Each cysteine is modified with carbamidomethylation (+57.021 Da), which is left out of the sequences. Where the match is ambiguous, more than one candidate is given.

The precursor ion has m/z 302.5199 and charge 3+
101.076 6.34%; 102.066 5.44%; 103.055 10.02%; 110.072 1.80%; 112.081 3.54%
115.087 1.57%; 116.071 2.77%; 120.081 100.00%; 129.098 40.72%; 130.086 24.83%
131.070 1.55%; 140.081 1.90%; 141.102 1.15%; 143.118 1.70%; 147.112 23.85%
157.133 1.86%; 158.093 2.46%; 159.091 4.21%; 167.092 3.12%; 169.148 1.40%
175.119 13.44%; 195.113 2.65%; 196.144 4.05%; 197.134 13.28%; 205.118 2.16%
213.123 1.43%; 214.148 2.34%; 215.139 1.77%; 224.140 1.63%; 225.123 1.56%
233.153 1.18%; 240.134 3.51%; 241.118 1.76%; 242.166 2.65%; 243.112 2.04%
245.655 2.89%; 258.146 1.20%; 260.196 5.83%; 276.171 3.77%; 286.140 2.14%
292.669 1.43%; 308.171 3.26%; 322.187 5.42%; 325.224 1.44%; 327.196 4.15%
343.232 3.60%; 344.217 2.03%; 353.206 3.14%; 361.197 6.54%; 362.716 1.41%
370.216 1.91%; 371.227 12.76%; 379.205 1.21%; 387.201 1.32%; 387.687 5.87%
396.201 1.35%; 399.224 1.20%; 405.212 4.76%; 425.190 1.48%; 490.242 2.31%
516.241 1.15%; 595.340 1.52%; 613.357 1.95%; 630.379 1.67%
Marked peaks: y_1 +K (147.112), y_2 +I (260.196), y_5 +ELQ (630.379), b_2 +FK (276.171), b_3 +E (405.212), y_1-NH3 (130.086), y_3-NH3 (371.227), y_5-NH3 (613.357), b_3-H2O (387.201), KE-H2O internal (240.134), KE internal (258.146), imm(F) (120.081)
Suggested sequence: FKELQIK
Assignment confidence: 0.90
Close rivals: none found
PTMs: none | Chemical formula: C43H72N10O11 | Precursor error: -0.4 ppm | Explained intensity: 48% | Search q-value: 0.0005 | Precursor neutral mass: 904.538 Da | Order taken from the database: F1-K2, L4-Q5

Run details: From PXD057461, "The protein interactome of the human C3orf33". The sample comes from Homo sapiens. Experimental condition: strain: U2OS; material: cells; genotype: stable expression of 3xFlag-tagged C3orf33; treatment: anti-Flag affinity purification; medium: DMEM high glucose with 10% FBS; extract: anti-Flag bead eluate (3xFlag peptide competition). Enzyme used for proteolysis: trypsin. Spectrometer: Q Exactive.